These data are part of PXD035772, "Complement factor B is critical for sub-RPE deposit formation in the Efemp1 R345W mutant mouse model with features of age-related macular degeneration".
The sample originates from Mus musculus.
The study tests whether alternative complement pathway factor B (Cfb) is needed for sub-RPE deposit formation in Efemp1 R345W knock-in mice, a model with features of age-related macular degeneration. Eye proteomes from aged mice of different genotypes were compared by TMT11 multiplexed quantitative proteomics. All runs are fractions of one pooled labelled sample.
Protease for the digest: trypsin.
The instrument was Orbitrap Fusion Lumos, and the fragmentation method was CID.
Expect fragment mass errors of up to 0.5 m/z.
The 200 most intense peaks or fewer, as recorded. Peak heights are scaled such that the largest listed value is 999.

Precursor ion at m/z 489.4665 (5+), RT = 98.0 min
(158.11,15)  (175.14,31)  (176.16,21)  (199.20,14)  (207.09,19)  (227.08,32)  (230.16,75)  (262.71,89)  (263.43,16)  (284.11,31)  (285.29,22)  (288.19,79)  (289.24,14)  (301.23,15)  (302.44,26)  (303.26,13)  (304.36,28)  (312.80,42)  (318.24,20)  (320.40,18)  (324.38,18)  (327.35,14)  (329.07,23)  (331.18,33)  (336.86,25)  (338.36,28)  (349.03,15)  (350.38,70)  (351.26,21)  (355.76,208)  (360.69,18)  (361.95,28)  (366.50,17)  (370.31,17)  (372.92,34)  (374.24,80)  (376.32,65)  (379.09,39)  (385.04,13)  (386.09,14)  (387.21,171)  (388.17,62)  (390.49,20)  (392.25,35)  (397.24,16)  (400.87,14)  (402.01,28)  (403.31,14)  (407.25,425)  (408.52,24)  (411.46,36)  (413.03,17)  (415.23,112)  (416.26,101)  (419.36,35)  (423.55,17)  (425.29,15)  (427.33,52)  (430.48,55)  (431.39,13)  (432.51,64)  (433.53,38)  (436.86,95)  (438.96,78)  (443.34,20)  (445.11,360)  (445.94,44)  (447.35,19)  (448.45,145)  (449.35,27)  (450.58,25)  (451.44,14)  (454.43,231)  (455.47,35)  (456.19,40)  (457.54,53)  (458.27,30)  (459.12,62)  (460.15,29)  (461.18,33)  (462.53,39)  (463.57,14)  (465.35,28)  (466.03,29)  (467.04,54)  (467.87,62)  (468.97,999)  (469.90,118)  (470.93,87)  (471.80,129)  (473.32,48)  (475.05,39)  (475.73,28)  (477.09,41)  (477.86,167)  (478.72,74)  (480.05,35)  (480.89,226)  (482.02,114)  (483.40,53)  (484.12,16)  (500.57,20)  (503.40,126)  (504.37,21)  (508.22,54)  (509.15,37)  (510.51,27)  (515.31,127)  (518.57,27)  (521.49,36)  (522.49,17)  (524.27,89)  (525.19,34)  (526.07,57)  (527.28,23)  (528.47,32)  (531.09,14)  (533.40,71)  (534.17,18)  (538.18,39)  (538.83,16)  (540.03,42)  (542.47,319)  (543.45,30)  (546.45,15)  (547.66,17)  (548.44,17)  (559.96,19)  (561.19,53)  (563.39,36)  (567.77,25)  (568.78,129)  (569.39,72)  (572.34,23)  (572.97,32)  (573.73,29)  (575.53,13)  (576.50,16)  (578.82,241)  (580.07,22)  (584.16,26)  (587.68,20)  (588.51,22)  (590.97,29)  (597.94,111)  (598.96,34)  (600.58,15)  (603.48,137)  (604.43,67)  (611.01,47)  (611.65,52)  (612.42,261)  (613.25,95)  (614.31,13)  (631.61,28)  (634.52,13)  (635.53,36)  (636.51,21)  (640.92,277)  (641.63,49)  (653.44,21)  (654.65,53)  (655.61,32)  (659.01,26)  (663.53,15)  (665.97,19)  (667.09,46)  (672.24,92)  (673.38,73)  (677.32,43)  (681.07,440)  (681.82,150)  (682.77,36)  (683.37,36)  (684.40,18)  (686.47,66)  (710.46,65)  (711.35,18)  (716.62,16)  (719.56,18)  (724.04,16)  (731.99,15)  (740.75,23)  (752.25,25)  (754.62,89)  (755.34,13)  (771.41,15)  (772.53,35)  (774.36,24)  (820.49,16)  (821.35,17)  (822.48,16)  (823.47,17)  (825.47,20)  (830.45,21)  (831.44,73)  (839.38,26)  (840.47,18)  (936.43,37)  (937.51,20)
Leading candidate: (+229.16)-VTLRGPEPGSHFPEGEHVIR
How sure: confident, 99%
Precursor error: -0.4 ppm
Explained intensity: 38%
Backbone bonds with an ion: 10 of 19
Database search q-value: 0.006
Taxon: Mus musculus
Precursor neutral mass: 2442.296 Da
Stretches of unproven order: V1-G9, P13-E14
Peak annotations: 175.14: y1, 288.19: y2, 387.21: y3, 524.27: y4, 262.71: y4++, 653.44: y5, 710.46: y6, 355.76: y6++, 468.97: y8++, 542.47: y9++, 436.86: y11+++, 568.78: b9++, 612.42: b10++, 681.07: b11++, 454.43: b11+++, 754.62: b12++, 503.40: b12+++, 578.82: b14+++, 597.94: b15+++, 640.92: b16+++, 603.48: b10-H2O++, 515.31: a3, 388.17: y3 isotope, 525.19: y4 isotope, 711.35: y6 isotope